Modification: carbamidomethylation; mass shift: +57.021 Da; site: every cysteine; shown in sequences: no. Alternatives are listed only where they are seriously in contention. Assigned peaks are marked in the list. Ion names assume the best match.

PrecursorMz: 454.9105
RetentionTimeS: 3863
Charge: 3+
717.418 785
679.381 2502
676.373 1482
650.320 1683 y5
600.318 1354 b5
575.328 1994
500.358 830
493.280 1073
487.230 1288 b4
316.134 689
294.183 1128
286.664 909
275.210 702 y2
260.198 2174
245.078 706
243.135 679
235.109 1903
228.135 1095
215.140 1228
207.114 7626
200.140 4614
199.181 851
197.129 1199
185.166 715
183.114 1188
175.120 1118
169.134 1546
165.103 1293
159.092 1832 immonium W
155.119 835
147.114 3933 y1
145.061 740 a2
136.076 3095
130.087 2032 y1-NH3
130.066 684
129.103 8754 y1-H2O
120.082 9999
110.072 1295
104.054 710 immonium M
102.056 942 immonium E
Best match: GDKWIIDEMKK - 99%
Modifications: none; Chemical formula: C61H99N15O18S; Precursor mass error: +6.1 ppm; Cleavages seen: 5 of 10; Protein: NADH dehydrogenase [ubiquinone] flavoprotein 1, mitochondrial (NDH51, Q59TD5); Residues: 71-81; Observed mass: 1361.710 Da; Order not shown by the fragments: G1-W4, D7-M9

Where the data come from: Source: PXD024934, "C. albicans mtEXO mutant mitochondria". The analysed material came from Candida albicans. Recorded for this sample: material: isolated mitochondria; extract: FASP trypsin digest. The digest was prepared with trypsin. Mass spectrometer LTQ Orbitrap Elite, fragmentation HCD.